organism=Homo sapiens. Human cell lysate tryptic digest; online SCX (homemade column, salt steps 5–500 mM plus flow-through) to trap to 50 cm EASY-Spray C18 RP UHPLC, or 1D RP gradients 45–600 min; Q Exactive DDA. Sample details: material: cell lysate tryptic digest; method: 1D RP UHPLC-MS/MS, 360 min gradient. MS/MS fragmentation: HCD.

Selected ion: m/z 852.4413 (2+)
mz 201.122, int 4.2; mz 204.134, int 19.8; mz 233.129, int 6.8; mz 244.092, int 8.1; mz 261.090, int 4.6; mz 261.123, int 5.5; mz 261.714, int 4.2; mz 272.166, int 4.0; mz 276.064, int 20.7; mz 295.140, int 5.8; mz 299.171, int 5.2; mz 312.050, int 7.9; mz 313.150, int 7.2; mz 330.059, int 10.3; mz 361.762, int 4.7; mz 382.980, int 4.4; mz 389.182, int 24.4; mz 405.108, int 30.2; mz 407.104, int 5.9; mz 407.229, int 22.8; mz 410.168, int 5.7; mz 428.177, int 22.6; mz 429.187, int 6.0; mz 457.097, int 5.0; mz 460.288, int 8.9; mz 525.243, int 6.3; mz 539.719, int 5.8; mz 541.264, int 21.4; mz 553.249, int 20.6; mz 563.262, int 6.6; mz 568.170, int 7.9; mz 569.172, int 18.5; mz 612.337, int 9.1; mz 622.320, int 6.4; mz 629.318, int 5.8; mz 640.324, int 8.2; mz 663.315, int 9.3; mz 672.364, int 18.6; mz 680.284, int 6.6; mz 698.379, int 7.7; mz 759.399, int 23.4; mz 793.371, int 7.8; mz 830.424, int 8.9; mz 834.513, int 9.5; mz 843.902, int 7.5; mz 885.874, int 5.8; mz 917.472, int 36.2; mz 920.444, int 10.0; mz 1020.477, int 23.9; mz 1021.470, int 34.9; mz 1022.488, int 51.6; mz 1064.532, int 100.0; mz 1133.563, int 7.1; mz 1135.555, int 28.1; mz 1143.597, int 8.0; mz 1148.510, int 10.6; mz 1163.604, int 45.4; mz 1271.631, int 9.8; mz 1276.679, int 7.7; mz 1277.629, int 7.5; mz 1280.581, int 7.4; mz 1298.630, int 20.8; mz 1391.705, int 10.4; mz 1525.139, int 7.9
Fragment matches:
460.29  y4
672.36  y6 +PD
759.40  y7 +S
830.42  y8 +A
917.47  y9 +S
1064.53  y10 +F
1163.60  y11 +V
1276.68  y12 +L
1391.71  y13 +D
313.15  b3 +PSQ
428.18  b4 +D
541.26  b5 +L
640.32  b6 +V
295.14  b3-H2O
410.17  b4-H2O
622.32  b6-H2O
612.34  a6
Shortlist:
1. PSQDLVFSASPDATIR (confidence 0.99)
Formula: C74H118N20O26 | Precursor mass error: +9.1 ppm | Matched intensity: 38% | From protein: Pre-mRNA-processing factor 19 (PRPF19, Q9UMS4) | Protein positions: 274-289 | Species: Homo sapiens | Precursor neutral mass: 1702.868 Da